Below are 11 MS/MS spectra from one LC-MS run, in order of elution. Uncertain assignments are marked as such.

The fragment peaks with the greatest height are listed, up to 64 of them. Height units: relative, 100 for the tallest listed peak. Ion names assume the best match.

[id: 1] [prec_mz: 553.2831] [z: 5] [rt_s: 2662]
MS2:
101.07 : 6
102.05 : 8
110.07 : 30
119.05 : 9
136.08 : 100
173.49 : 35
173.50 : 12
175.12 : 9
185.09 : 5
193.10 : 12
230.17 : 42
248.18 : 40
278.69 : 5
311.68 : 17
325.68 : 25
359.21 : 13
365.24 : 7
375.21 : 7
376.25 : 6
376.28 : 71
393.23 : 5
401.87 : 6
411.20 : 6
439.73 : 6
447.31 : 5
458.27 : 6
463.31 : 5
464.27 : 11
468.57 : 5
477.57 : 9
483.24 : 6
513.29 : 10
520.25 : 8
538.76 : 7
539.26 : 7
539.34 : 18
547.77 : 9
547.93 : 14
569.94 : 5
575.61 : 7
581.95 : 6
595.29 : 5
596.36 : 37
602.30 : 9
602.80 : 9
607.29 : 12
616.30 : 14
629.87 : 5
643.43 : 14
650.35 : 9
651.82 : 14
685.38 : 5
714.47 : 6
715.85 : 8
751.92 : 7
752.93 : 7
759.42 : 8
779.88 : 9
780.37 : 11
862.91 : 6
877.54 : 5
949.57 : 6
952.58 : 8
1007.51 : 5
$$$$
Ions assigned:
376.28  y1 +K[TMT6plex]
539.34  y2 +Y
596.36  y3 +G
759.42  y4 +Y
359.21  b1 +[TMT6plex]-E
513.29  b3 +PG
650.35  b4 +H
325.68  b4^2
375.21  b5^2 +V
439.73  b6^2 +E
1007.51  b7 +E
547.77  b8^2 +S
616.30  b9^2 +H
411.20  b9^3
651.82  b10^2 +A
715.85  b11^2 +Q
477.57  b11^3
779.88  b12^2 +Q
520.25  b12^3
538.76  b8-H2O^2
607.29  b9-H2O^2
101.07  immonium Q
102.05  immonium E
110.07  immonium H
136.08  immonium Y
230.17  intact tag
539.26  b8-H2O^2 iso1
780.37  b12^2 iso1
Peptide: [TMT6plex]-EPGHVEESHAQQTTLEYGYK[TMT6plex] as its M+1 isotope
Estimated probability: 0.99
Bond coverage: 15 of 19; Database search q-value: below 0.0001

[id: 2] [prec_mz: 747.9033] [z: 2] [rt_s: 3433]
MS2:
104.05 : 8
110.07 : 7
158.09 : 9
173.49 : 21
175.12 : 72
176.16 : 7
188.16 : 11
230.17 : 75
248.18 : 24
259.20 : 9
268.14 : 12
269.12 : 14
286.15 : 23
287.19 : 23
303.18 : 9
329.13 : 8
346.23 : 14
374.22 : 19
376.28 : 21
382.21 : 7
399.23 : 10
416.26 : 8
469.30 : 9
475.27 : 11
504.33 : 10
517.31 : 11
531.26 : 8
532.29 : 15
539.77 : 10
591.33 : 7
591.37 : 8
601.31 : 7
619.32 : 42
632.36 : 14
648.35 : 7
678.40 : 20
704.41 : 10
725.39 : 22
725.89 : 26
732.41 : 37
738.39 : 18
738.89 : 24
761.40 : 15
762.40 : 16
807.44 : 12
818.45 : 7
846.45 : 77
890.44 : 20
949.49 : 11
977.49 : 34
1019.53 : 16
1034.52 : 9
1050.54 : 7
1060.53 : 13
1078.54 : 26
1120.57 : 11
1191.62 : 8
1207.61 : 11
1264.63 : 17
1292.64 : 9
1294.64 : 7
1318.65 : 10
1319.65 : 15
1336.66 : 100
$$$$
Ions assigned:
175.12  y1 +R
303.18  y2 +Q
416.26  y3 +L
517.31  y4 +T
648.35  y5 +M
762.40  y6 +N
1019.53  y9 +GSL
1120.57  y10 +T
1207.61  y11 +S
287.19  b1 +[TMT6plex]-G
374.22  b2 +S
475.27  b3 +T
532.29  b4 +G
619.32  b5 +S
732.41  b6 +L
846.45  b7 +N
977.49  b8 +M
1078.54  b9 +T
1191.62  b10 +L
158.09  y1-NH3
286.15  y2-NH3
399.23  y3-NH3
601.31  b5-H2O
1060.53  b9-H2O
259.20  a1
346.23  a2
591.33  a5
704.41  a6
818.45  a7
949.49  a8
1050.54  a9
738.39  precursor-H2O^2
104.05  immonium M
230.17  intact tag
738.89  precursor-H2O^2 iso1
Peptide: [TMT6plex]-GSTGSLNMTLQR as its M+1 isotope
Estimated probability: 0.99
Bond coverage: 11 of 11; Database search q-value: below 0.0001

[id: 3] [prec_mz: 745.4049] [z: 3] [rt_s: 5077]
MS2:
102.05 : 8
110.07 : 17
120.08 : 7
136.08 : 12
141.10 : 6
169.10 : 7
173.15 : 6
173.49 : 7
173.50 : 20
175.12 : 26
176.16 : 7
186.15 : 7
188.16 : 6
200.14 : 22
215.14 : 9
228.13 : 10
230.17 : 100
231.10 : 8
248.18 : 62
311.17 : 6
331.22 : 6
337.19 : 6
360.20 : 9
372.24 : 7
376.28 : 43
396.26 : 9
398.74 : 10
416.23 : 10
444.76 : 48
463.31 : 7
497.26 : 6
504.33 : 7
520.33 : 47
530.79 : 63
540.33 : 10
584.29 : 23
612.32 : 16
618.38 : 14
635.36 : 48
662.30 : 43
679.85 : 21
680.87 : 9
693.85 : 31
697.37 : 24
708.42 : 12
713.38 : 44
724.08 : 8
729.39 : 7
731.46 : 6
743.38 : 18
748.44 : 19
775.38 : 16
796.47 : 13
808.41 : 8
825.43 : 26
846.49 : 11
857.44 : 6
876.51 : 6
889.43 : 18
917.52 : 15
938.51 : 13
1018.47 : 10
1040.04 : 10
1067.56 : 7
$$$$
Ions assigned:
376.28  y1 +K[TMT6plex]
463.31  y2 +S
520.33  y3 +G
635.36  y4 +N[Deamidated]
748.44  y5 +I
416.23  b2 +[TMT6plex]-AD
444.76  b4^2 +K[TMT6plex]D
530.79  b6^2 +GD
612.32  b7^2 +Y
693.85  b8^2 +Y
743.38  b9^2 +V
857.44  b11^2 +IN[Deamidated]
136.08  immonium Y
230.17  intact tag
Peptide: [TMT6plex]-ADK[TMT6plex]DGDYYVIN[Deamidated]GSK[TMT6plex] as its M+1 isotope
Estimated probability: 0.90
Bond coverage: 10 of 13

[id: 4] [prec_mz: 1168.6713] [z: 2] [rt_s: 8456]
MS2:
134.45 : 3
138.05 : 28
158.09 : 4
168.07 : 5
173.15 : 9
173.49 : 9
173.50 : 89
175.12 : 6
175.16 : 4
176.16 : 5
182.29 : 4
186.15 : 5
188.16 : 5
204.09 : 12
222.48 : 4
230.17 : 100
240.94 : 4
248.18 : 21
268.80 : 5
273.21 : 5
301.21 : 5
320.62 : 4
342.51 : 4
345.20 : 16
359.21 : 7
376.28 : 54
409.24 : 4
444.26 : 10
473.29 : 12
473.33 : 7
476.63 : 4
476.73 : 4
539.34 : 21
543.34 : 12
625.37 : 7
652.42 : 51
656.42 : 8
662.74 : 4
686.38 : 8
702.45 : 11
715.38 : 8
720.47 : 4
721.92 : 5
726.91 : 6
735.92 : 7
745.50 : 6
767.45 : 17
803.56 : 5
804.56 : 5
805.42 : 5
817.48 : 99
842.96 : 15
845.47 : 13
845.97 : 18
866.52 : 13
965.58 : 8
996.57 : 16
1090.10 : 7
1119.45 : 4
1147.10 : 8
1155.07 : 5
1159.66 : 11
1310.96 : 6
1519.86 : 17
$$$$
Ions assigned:
376.28  y1 +K[TMT6plex]
539.34  y2 +Y
652.42  y3 +L
767.45  y4 +D
866.52  y5 +V
965.58  y6 +V
1519.86  y11
996.57  y13^2 +K[TMT6plex]D
345.20  b1 +[TMT6plex]-N[Deamidated]
702.45  b2 +K[TMT6plex]
817.48  b3 +D
686.38  b8^2
735.92  b9^2 +V
842.96  b11^2 +VD
726.91  b9-H2O^2
1159.66  precursor-H2O^2
473.29  internal-K[TMT6plex]D
230.17  intact tag
Peptide: [TMT6plex]-N[Deamidated]K[TMT6plex]DPLNETVVDLYK[TMT6plex]
Estimated probability: 0.99
Bond coverage: 9 of 13; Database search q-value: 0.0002

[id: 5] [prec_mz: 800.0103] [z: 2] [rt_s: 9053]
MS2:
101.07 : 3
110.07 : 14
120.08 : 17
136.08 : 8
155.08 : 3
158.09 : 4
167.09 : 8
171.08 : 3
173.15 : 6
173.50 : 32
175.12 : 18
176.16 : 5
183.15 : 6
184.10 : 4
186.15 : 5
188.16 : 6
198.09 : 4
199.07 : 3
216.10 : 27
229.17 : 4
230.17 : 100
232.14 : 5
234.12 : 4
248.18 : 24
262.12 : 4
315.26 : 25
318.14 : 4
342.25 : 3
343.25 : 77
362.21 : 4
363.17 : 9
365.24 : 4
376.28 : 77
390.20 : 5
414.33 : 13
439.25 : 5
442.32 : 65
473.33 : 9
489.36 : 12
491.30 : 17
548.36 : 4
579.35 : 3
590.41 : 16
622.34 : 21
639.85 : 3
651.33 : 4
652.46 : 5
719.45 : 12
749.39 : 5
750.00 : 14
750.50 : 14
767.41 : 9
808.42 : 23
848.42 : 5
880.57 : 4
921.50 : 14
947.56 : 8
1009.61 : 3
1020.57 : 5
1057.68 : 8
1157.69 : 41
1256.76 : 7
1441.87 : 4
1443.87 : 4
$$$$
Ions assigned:
376.28  y1 +K[TMT6plex]
489.36  y2 +I
590.41  y3 +T
719.45  y4 +E
947.56  y5 +K[Succinyl]
1157.69  y7 +PL
579.35  y7^2
1256.76  y8 +V
343.25  b1 +[TMT6plex]-L
442.32  b2 +V
652.46  b4 +PL
880.57  b5 +K[Succinyl]
1009.61  b6 +E
315.26  a1
414.33  a2
439.25  internal-PLK[Succinyl]
230.17  intact tag
Peptide: [TMT6plex]-LVPLK[Succinyl]ETIK[TMT6plex]
Estimated probability: 0.90
Bond coverage: 7 of 8; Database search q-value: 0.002

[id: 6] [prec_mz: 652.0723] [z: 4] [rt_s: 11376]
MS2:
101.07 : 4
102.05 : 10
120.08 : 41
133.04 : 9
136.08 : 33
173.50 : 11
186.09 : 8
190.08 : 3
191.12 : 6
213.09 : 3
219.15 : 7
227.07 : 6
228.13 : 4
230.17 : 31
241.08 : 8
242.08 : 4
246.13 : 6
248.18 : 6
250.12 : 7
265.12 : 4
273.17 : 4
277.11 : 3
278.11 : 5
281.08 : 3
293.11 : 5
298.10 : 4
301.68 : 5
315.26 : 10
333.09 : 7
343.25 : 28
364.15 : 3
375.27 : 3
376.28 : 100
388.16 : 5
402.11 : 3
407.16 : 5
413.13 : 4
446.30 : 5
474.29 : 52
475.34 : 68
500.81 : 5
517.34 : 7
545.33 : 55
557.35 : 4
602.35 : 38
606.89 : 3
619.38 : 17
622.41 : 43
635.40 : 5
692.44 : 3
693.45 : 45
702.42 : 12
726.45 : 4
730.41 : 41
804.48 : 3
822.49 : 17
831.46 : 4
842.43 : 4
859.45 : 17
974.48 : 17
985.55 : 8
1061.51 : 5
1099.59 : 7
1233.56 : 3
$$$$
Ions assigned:
376.28  y1 +K[TMT6plex]
475.34  y2 +V
622.41  y3 +F
693.45  y4 +A
822.49  y5 +E
985.55  y6 +Y
1099.59  y7 +N
343.25  b1 +[TMT6plex]-L
474.29  b2 +M
545.33  b3 +A
602.35  b4 +G
730.41  b5 +Q
859.45  b6 +E
974.48  b7 +D
1061.51  b8 +S
1233.56  b10 +N[Deamidated]G
804.48  y5-H2O
842.43  b6-NH3
315.26  a1
446.30  a2
517.34  a3
702.42  a5
831.46  a6
186.09  internal-GQ
228.13  internal-IN
250.12  internal-NY-CO
265.12  internal-YE-CO
278.11  internal-NY
293.11  internal-YE
333.09  internal-N[Deamidated]GC[Carbamidomethyl]
364.15  internal-YEA
388.16  internal-C[Carbamidomethyl]IN
407.16  internal-NYE
101.07  immonium Q
102.05  immonium E
120.08  immonium F
133.04  immonium C(cam)
136.08  immonium Y
230.17  intact tag
Peptide: [TMT6plex]-LMAGQEDSN[Deamidated]GC[Carbamidomethyl]INYEAFVK[TMT6plex]
Estimated probability: 0.95
Bond coverage: 16 of 18; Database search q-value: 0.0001

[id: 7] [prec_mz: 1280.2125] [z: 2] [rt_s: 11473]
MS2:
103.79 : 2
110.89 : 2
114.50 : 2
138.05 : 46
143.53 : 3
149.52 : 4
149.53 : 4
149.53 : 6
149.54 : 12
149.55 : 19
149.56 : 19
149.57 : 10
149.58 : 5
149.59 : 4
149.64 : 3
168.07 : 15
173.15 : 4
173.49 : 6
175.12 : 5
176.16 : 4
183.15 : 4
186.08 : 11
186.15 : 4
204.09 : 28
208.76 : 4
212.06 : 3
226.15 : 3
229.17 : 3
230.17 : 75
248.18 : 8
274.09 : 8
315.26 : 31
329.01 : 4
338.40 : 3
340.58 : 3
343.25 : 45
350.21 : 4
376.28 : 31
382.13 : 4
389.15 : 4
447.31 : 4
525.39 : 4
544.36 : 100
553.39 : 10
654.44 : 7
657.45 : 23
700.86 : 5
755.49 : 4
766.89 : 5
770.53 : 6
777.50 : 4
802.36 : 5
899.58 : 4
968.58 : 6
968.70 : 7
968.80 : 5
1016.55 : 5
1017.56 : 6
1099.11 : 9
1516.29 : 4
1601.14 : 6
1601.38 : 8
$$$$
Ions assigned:
376.28  y1 +K[TMT6plex]
447.31  y2 +A
544.36  y3 +P
657.45  y4 +L
770.53  y5 +L
899.58  y6 +E
343.25  b1 +[TMT6plex]-L
553.39  b3 +PL
654.44  b4 +T
755.49  b5 +T
315.26  a1
525.39  a3
389.15  internal-MQE
230.17  intact tag
Peptide: [TMT6plex]-LPLTTTC[Carbamidomethyl]QQQMQELLPAK[TMT6plex] as its M+1 isotope
Estimated probability: 0.98
Bond coverage: 10 of 17; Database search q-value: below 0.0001

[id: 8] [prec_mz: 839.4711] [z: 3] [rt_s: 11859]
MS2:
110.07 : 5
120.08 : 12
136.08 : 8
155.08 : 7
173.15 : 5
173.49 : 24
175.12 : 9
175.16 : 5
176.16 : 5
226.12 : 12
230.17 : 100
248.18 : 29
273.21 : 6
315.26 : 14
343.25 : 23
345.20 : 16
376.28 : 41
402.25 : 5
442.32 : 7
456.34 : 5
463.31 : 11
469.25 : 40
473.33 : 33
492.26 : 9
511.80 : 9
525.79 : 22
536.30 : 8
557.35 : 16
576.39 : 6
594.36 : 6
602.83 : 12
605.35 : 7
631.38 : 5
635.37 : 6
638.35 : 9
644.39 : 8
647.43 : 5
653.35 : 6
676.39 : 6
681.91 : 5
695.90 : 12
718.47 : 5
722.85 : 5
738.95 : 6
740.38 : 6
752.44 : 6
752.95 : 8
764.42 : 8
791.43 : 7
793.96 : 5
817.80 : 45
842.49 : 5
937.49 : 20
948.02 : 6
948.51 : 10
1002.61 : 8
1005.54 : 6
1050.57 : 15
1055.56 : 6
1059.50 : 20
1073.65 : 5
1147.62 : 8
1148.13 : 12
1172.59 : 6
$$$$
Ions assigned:
376.28  y1 +K[TMT6plex]
536.30  y2 +C[Carbamidomethyl]
635.37  y3 +V
764.42  y4 +E
343.25  b1 +[TMT6plex]-L
442.32  b2 +V
557.35  b3 +D
631.38  b7^2
695.90  b8^2 +E
752.44  b9^2 +L
315.26  a1
817.80  precursor-CH4SO^3
120.08  immonium F
230.17  intact tag
752.95  b9^2 iso1
Peptide: [TMT6plex]-LVDEAFK[TMT6plex]ELM[Oxidation]TEVC[Carbamidomethyl]K[TMT6plex] as its M+1 isotope
Estimated probability: 0.90
Bond coverage: 10 of 14; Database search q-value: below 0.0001

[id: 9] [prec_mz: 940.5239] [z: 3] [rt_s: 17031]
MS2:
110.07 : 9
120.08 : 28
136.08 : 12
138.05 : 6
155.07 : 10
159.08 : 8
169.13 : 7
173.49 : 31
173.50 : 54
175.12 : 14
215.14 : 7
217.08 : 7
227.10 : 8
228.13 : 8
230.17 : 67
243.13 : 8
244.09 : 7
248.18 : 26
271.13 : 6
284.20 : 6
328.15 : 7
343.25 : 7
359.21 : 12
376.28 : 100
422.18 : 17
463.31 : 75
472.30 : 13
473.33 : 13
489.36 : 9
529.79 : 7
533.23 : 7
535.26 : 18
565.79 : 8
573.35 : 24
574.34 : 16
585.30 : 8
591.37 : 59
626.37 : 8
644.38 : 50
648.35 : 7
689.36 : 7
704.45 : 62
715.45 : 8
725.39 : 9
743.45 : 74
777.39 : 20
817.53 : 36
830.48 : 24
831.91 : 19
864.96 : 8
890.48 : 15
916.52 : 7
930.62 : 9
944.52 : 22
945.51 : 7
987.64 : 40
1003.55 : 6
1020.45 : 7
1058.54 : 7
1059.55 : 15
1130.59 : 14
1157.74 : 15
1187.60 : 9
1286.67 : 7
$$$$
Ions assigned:
376.28  y1 +K[TMT6plex]
463.31  y2 +S
591.37  y3 +Q
704.45  y4 +L
817.53  y5 +L
930.62  y6 +L
987.64  y7 +G
1157.74  y9 +GL
359.21  b1 +[TMT6plex]-E
472.30  b2 +L
573.35  b3 +T
644.38  b4 +A
743.45  b5 +V
830.48  b6 +S
944.52  b7 +N
1059.55  b8 +N[Deamidated]
1130.59  b9 +A
1187.60  b10 +G
1286.67  b11 +V
574.34  y3-NH3
626.37  b4-H2O
715.45  a5
215.14  internal-LT
228.13  internal-AGV
244.09  internal-N[Deamidated]AG
284.20  internal-LGL
120.08  immonium F
230.17  intact tag
Peptide: [TMT6plex]-ELTAVSNN[Deamidated]AGVDNFGLGLLLQSK[TMT6plex]
Estimated probability: 0.80
Not ruled out: [TMT6plex]-ELTAVSN[Deamidated]NAGVDNFGLGLLLQSK[TMT6plex] 0.15
Localization is not certain.

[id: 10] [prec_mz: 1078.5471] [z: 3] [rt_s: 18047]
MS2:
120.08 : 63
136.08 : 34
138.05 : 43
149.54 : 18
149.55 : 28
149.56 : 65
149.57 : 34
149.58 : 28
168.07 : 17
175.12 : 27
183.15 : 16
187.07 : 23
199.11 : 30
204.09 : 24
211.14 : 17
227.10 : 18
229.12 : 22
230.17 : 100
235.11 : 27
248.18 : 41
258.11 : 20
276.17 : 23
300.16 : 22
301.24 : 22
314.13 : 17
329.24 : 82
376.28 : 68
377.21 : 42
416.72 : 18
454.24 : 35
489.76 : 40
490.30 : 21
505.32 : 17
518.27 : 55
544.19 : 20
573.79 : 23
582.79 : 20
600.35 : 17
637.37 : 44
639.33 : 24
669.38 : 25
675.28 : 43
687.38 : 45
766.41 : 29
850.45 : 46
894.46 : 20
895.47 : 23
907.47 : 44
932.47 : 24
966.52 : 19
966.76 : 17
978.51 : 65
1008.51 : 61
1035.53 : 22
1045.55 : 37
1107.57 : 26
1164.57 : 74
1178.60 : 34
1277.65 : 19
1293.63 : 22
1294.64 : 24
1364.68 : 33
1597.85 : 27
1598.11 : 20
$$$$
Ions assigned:
175.12  y1 +R
978.51  b15^2
230.17  intact tag
Peptide: [TMT6plex]-HLSVLC[Carbamidomethyl]NLHRSSGQHQIC[Carbamidomethyl]TPRM[Oxidation]EAR as its M+1 isotope
Estimated probability: 0.25
Not ruled out: [TMT6plex]-LGELNIGM[Oxidation]DSLGNEVPALSQQC[Carbamidomethyl]NGNK[TMT6plex] as its M+1 isotope 0.20; something else 0.55
More than one sequence is compatible with the scan.

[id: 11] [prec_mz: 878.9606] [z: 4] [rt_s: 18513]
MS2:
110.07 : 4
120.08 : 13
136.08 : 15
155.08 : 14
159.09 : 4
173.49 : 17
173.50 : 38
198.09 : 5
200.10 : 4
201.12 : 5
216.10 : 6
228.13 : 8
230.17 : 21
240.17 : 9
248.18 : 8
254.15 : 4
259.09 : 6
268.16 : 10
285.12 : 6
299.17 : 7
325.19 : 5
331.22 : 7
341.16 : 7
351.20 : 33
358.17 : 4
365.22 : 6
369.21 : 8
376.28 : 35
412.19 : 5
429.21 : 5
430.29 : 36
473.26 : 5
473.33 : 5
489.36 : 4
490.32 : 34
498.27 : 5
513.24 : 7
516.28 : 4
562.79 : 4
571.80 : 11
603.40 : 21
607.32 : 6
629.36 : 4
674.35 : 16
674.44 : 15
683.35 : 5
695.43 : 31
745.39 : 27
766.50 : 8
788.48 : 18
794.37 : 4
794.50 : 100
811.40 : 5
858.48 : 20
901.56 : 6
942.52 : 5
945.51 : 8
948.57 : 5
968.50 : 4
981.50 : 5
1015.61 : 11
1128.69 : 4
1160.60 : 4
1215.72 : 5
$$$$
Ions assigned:
341.16  y3 +HAN
412.19  y4 +A
513.24  y5 +T
683.35  y7 +AV
811.40  y8 +Q
981.50  y10 +AV
430.29  b2 +[TMT6plex]-SL
674.35  b4 +ED
745.39  b5 +A
858.48  b6 +L
945.51  b7 +S
1160.60  b9 +QS
198.09  y4-NH3^2
299.17  internal-VAQ
358.17  internal-TQQ
429.21  internal-TQQA
110.07  immonium H
136.08  immonium Y
230.17  intact tag
Peptide: [TMT6plex]-SLEDALSQSAYITQQAIVAQNAAVQAVTAHAN
Estimated probability: 0.90
Bond coverage: 12 of 31; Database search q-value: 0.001

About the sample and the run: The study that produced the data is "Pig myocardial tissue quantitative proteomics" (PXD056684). Taxon: Sus scrofa domesticus. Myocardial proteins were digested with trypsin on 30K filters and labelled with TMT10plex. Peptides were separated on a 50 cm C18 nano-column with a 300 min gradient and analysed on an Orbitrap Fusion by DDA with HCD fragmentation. Sample conditions: strain: Large White; material: myocardial tissue. Proteins were subjected to digestion with trypsin. MS/MS on Orbitrap Fusion, fragmentation by HCD.